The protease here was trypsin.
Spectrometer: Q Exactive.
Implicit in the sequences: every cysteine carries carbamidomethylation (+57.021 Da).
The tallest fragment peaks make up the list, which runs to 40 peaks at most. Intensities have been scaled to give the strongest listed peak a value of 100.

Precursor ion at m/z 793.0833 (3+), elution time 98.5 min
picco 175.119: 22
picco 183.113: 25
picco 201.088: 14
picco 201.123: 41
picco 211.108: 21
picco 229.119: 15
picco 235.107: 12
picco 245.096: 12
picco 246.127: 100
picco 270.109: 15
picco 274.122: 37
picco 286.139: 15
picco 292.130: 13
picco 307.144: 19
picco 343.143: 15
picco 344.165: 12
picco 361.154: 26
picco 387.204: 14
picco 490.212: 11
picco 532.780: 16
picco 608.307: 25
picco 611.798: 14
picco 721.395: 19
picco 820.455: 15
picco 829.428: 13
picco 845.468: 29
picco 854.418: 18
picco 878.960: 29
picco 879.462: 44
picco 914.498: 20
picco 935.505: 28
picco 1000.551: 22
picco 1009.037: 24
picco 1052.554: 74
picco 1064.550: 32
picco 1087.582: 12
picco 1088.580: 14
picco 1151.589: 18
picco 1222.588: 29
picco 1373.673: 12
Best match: CLSFIVQRPTSNEPGFQLQR - high, 90%
Mods: only the fixed ones
Formula: C104H165N31O31S
Monoisotopic mass: 2376.2008 Da
Share of listed intensity explained: 59%
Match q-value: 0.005
Peptide ends: one end was not made by the enzyme
Order not fixed by the main ion series: C1-L2, Q7-R8, P9-E13, P14-Q19
Interpreted peaks:
  175.119 y1
  183.113 internal LS-H2O
  201.123 internal LS
  235.107 internal SF
  246.127 a2
  274.122 b2
  286.139 internal PTS
  343.143 b3-H2O
  361.154 b3
  490.212 b4-H2O
  829.428 y14++
  845.468 y7
  878.960 y15++
  879.462 y15++ iso1
  935.505 y16++
  1009.037 y17++
  1052.554 y18++
  1373.673 y12